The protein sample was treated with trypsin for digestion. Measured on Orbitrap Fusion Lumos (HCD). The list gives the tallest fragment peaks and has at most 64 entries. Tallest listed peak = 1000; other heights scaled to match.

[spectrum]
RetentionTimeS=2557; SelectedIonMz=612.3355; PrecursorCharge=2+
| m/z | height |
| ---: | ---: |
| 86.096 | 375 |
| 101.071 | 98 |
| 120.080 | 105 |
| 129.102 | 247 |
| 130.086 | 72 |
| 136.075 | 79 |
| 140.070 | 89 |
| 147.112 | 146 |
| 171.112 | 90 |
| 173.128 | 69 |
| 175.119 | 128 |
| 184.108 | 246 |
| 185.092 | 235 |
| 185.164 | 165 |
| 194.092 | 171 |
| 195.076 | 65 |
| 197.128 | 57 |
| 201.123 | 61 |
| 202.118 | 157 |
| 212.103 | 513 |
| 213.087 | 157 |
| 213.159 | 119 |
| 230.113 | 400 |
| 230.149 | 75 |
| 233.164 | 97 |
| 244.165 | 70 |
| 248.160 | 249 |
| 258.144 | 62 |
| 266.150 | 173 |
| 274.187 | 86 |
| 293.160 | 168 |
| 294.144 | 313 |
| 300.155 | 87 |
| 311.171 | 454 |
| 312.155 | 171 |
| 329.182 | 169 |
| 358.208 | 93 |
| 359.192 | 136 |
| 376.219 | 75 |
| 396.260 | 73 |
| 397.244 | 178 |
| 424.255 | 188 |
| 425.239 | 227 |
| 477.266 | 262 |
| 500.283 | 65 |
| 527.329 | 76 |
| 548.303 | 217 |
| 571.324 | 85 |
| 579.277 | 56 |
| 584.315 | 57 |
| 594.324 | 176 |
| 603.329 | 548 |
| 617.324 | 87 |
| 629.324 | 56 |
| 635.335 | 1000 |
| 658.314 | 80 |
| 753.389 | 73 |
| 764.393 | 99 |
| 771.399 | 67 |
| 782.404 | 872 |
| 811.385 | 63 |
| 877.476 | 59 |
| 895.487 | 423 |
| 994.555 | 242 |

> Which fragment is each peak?
y1: 147.112
y2: 248.160
y3: 376.219
y4: 477.266
y5: 548.303
y6: 635.335
y7: 782.404
y8: 895.487
y9: 994.555
b2: 230.113
b3: 329.182
y1-H2O: 129.102
y1-NH3: 130.086
y2-H2O: 230.149
y3-H2O: 358.208
y3-NH3: 359.192
y6-H2O: 617.324
y7-H2O: 764.393
y8-H2O: 877.476
b2-H2O: 212.103
b2-NH3: 213.087
b3-H2O: 311.171
b3-NH3: 312.155
b4-H2O: 424.255
b4-NH3: 425.239
b5-H2O: 571.324
a1: 101.071
a2: 202.118
parent-H2O++: 603.329
internal TV-CO: 173.128
internal VL-CO: 185.164
internal TV: 201.123
internal VL: 213.159
Imm-L/I: 86.096
Imm-F: 120.080

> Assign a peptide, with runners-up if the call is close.
QTVLFSATQTK - high, 99%